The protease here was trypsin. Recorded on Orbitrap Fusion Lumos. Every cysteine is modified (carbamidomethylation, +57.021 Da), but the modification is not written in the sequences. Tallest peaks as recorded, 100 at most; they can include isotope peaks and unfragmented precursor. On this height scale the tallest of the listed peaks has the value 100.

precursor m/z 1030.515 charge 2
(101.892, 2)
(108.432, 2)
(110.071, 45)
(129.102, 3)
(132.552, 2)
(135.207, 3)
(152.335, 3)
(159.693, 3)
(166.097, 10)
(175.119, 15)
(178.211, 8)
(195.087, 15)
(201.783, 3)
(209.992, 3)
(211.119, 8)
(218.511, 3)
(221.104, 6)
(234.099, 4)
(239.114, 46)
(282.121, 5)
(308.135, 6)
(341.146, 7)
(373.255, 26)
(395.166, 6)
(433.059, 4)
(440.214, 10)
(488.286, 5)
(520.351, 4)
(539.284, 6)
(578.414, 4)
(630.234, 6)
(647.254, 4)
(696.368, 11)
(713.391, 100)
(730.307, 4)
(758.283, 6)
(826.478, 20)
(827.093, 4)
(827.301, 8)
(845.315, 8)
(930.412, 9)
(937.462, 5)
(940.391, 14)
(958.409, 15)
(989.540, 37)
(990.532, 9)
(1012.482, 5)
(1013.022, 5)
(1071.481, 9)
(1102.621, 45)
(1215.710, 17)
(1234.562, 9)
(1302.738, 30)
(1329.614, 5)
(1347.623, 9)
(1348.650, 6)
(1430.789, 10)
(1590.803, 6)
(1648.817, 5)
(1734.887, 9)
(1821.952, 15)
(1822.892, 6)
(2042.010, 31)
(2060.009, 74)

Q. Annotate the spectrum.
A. 175.119 (y1), 373.255 (y3), 488.286 (y4), 713.391 (y6), 826.478 (y7), 989.540 (y8), 1102.621 (y9), 1215.710 (y10), 1302.738 (y11), 1430.789 (y12), 1590.803 (y13), 1734.887 (y15), 1821.952 (y16), 239.114 (b2), 630.234 (b6), 758.283 (b7), 845.315 (b8), 958.409 (b9), 1071.481 (b10), 1234.562 (b11), 1347.623 (b12), 696.368 (y6-NH3), 221.104 (b2-H2O), 308.135 (b3-H2O), 395.166 (b4-H2O), 827.301 (b8-H2O), 940.391 (b9-H2O), 1329.614 (b12-H2O), 211.119 (a2), 930.412 (a9), 2060.009 (prec), 341.146 (PQD internal), 440.214 (PQDV internal), 539.284 (PQDVV internal), 110.071 (imm. H)

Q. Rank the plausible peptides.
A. HTSSGCQSIIYIPQDVVR
Reliability: confident
Runners-up: none close